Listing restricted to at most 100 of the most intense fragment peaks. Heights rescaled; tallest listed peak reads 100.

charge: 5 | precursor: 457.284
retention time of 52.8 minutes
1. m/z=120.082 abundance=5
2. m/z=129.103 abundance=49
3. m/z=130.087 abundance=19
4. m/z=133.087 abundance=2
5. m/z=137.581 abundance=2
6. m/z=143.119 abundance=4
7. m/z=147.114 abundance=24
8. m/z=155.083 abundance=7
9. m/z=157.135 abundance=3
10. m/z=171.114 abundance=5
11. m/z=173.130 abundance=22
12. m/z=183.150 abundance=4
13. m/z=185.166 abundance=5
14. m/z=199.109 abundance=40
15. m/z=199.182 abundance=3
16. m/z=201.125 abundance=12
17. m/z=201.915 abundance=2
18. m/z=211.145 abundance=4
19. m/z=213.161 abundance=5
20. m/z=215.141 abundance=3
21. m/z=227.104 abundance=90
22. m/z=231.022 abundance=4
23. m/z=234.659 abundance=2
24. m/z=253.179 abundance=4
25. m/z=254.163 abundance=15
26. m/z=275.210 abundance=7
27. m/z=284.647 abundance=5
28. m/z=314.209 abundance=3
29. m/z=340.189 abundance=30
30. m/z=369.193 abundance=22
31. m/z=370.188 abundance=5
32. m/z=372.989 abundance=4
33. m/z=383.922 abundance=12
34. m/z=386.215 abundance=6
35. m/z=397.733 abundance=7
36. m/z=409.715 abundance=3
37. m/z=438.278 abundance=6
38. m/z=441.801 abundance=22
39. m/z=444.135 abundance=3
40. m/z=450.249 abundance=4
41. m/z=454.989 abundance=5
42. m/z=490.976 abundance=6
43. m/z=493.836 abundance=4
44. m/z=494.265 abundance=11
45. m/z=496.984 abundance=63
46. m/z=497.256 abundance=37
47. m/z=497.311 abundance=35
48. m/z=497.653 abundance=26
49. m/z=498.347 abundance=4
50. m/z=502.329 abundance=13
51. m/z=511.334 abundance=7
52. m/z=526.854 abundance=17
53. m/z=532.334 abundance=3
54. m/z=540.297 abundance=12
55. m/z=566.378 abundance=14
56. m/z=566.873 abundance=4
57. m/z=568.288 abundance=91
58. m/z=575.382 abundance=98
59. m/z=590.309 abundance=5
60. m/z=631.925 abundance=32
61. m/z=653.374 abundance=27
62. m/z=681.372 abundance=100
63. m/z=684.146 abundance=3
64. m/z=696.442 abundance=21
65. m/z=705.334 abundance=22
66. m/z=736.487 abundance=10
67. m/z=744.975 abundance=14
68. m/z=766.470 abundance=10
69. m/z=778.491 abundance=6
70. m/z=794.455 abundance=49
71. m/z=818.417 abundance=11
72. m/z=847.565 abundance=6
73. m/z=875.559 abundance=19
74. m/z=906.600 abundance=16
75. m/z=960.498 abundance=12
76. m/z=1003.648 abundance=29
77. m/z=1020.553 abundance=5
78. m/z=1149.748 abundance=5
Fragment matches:
m/z 147.114: y1 +K
m/z 275.210: y2 +K
m/z 441.801: y8++
m/z 498.347: y9++ +L
m/z 526.854: y10++ +G
m/z 1149.748: y11 +P
m/z 575.382: y11++
m/z 383.922: y11+++
m/z 631.925: y12++ +L
m/z 696.442: y13++ +E
m/z 744.975: y14++ +P
m/z 496.984: y14+++
m/z 254.163: b2 +RP
m/z 369.193: b3 +D
m/z 497.256: b4 +Q
m/z 568.288: b5 +A
m/z 284.647: b5++
m/z 681.372: b6 +L
m/z 794.455: b7 +L
m/z 397.733: b7++
m/z 1020.553: b9 +PE
m/z 129.103: y1-H2O
m/z 130.087: y1-NH3
m/z 566.873: y11-NH3++
m/z 540.297: a5
m/z 653.374: a6
m/z 143.119: GL-CO internal
m/z 155.083: PG internal
m/z 171.114: GL internal
m/z 183.150: LP-CO internal
m/z 199.109: PE-CO internal
m/z 211.145: LP internal
m/z 227.104: PE internal
m/z 340.189: LPE internal
m/z 494.265: PELPG internal
Candidate peptides: {"RPDQALLPELPGLGLRAPLKK": "99%"}
Mods: none
Molecular formula: C104H180N30O27
Share of listed intensity explained: 72%
Backbone bonds with an ion: 14 of 20
Source protein: Agouti-related protein (AGRP, O00253)
Position in protein: 33-53
Precursor neutral mass: 2281.384 Da

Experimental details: Taxonomy: Homo sapiens. The peptides result from digestion with trypsin. MS/MS fragmentation: HCD.